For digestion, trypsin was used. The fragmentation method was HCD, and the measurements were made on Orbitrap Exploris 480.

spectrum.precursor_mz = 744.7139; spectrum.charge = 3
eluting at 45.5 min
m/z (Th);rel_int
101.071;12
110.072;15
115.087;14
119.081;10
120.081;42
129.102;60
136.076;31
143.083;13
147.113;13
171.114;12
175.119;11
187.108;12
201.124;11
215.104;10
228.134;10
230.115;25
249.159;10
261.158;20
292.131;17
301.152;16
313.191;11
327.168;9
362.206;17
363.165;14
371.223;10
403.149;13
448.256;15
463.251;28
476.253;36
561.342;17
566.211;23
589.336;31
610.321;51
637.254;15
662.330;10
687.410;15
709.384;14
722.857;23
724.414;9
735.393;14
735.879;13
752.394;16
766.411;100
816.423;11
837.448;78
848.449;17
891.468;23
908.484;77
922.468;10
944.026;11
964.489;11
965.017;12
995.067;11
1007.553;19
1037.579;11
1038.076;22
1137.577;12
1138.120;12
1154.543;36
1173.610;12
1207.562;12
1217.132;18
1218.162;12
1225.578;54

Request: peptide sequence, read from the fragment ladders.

The 3+ precursor at m/z 744.7139 corresponds to a neutral mass of 2231.120 Da.

We read the y series from the C-terminus, starting from water plus a proton (19.018):
y1 147.113: +128.095 = K
y2 261.158: +114.045 = N
y3 362.206: +101.048 = T
y4 463.251: +101.045 = T
y5 610.321: +147.070 = F
y6 709.384: +99.063 = V
y7 766.411: +57.027 = G
y8 837.448: +71.037 = A
y9 908.484: +71.036 = A
y10 1007.553: +99.069 = V
From the last y ion to the whole peptide (MH+): 1224.57 = residues left unassigned

b ladder as read from the N-terminus, with a proton (1.007) as the base:
b ion 292.131: +291.124 = a gap consistent with Q + Y
b ion 363.165: +71.034 = A
b ion 476.253: +113.088 = L/I
b ion 589.336: +113.083 = L/I
b ion 752.394: +163.058 = Y
b ion 1154.543: +402.149 = residues left unassigned
b ion 1225.578: +71.035 = A

Reading, N- to C-terminus: {291.124}ALLY{402.149}AVAAGVFTTNK (unresolved stretches are given as masses). Each L may be isoleucine.

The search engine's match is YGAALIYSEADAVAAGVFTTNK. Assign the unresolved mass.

Gap 291.124 -> YGA (291.122)
Gap 402.149 -> SEAD (402.139)
The peptide's calculated mass is 2231.111 Da.

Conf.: 0.99
Interpreted peaks: internal-AA-28 115.087 | imm(F) 120.081 | y1-18 129.102 | imm(Y) 136.076 | internal-AA 143.083 | y1 147.113 | internal-AV 171.114 | internal-AGV 228.134 | y2 261.158 | b3 292.131 | y3 362.206 | b4 363.165 | internal-SEAD 403.149 | a5 448.256 | y4 463.251 | b5 476.253 | a6 561.342 | b6 589.336 | y5 610.321 | y6 709.384 | b7 752.394 | y7 766.411 | y8 837.448 | y9-17 891.468 | y9 908.484 | y10 1007.553 | b11 1154.543 | b12-18 1207.562 | b12 1225.578